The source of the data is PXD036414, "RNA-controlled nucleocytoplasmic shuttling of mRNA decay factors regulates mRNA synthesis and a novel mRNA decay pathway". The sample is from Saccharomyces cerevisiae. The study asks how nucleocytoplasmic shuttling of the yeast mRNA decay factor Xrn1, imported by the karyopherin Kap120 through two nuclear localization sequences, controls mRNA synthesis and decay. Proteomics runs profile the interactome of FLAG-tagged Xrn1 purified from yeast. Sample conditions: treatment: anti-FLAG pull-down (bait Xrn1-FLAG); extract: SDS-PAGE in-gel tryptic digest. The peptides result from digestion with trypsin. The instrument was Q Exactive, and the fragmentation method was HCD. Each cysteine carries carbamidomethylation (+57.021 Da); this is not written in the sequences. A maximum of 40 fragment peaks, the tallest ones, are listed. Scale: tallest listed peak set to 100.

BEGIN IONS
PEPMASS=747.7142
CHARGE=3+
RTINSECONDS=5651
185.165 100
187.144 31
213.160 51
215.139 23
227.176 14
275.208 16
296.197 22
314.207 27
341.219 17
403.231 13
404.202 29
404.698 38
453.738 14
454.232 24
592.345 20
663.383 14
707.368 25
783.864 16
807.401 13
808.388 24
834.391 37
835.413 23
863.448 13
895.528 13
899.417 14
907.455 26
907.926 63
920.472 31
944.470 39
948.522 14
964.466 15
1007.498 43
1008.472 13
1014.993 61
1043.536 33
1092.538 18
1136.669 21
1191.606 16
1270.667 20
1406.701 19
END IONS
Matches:
1. VITLFTCSQNELQDSMVKK, very strong, 99%
Elemental formula: C96H161N25O32S2
Calculated monoisotopic mass: 2240.1181 Da
Mass error: +1.2 ppm
Share of listed intensity explained: 51%
Cleavages seen: 10 of 18
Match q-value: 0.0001
Protein: Enhancer of mRNA-decapping protein 3 (EDC3, P39998)
Position in protein: 370-388
Protein's organism: Saccharomyces cerevisiae
Annotated peaks:
| m/z | ion |
|---|---|
| 185.165 | a2 |
| 907.926 | y15 2+ |
| 1014.993 | y17 2+ |
| 213.160 | b2 |
| 834.391 | y14 2+ |
| 187.144 | internal-IT-CO |
| 314.207 | b3 |
| 215.139 | internal-IT |
| 296.197 | b3-H2O |
| 592.345 | y5 |
| 1406.701 | b12 |
| 1191.606 | y10 |
| 783.864 | y13 2+ |
| 275.208 | y2 |
| 964.466 | y16 2+ |
| 948.522 | y8 |
| 899.417 | y15-NH3 2+ |